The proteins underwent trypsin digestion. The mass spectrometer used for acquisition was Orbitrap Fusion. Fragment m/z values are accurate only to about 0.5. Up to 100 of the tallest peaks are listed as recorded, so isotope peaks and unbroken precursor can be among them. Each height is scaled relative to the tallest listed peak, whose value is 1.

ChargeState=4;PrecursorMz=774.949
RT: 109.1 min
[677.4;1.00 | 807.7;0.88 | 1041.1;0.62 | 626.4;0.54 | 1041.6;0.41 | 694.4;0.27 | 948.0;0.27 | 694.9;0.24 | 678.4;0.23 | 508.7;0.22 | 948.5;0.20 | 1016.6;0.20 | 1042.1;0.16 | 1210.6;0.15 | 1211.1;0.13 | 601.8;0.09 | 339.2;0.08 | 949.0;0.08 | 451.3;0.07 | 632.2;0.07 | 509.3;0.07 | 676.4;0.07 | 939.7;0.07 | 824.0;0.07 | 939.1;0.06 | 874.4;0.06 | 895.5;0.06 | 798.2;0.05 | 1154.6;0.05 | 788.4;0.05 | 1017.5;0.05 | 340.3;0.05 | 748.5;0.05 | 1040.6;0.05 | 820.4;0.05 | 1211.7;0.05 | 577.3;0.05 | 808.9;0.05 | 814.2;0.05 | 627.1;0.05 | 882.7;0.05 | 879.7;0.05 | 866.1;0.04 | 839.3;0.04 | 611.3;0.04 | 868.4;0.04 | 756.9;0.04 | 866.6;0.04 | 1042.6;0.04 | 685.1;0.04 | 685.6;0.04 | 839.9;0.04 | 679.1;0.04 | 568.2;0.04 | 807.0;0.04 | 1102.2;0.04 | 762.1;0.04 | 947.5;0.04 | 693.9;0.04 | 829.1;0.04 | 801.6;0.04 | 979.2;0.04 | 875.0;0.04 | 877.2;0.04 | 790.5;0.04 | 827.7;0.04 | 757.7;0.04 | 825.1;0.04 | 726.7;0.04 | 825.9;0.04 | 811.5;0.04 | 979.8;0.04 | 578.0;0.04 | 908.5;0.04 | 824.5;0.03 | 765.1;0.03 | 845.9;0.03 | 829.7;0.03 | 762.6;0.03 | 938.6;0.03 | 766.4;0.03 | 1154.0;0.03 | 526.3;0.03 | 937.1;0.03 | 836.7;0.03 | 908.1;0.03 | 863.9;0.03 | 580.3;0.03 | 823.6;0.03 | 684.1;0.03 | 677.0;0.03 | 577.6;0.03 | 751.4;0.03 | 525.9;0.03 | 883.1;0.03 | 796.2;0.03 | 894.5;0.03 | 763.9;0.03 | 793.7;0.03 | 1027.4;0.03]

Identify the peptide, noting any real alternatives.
{"(tmtpro)-DK(tmtpro)PM(ox)GPLLVATFWPELPEK(tmtpro)": 0.99}

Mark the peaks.
y3: 677.4
b13²⁺: 1041.1
b12²⁺: 948.0
y3 iso1: 678.4
y6²⁺: 508.7
y6: 1016.6
b16²⁺: 1210.6
y7²⁺: 601.8
y3²⁺: 339.2
y1: 451.3
y6 iso1: 1017.5
y4: 790.5
y2: 580.3

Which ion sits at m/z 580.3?
m/z 580.3 is labelled y2, which refers to the last 2 residues (EK), charge 1+.

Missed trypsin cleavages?
No, none.

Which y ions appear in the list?
y1, y2, y3, y4, y6 and y7.